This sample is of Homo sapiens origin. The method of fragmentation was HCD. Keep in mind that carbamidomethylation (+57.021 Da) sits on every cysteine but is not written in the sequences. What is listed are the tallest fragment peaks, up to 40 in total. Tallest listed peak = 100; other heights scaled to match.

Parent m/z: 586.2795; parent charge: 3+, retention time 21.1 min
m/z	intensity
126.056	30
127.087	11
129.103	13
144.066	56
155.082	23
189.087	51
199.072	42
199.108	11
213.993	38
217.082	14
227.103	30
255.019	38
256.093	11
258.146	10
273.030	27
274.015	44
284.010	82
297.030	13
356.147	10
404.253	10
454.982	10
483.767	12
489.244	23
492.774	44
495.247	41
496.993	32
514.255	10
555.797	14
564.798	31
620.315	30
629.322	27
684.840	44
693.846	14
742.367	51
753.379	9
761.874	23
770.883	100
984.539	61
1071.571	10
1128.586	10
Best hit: DTGPEEGSPPKEEKEK [confident]
Mods: none
Elemental formula: C73H117N19O31
Matched intensity: 65%
Organism: Homo sapiens
Neutral mass: 1755.817 Da
Residues the ladder does not order: D1-T2, P9-E13, K14-K16
Fragment ions: 127.087: internal GP-28, 129.103: y1-18, 155.082: internal GP, 189.087: a2, 199.072: b2-18, 199.108: internal PE-28, 217.082: b2, 227.103: internal PE, 256.093: b3-18, 258.146: y2-18, 356.147: internal PEE, 404.253: y3, 483.767: y8-18^2, 492.774: y8^2, 495.247: y13^3, 514.255: y14^3, 555.797: y10-18^2, 564.798: y10^2, 620.315: y11-18^2, 629.322: y11^2, 684.840: y12-18^2, 693.846: y12^2, 742.367: y13^2, 761.874: y14-18^2, 770.883: y14^2, 984.539: y8, 1071.571: y9, 1128.586: y10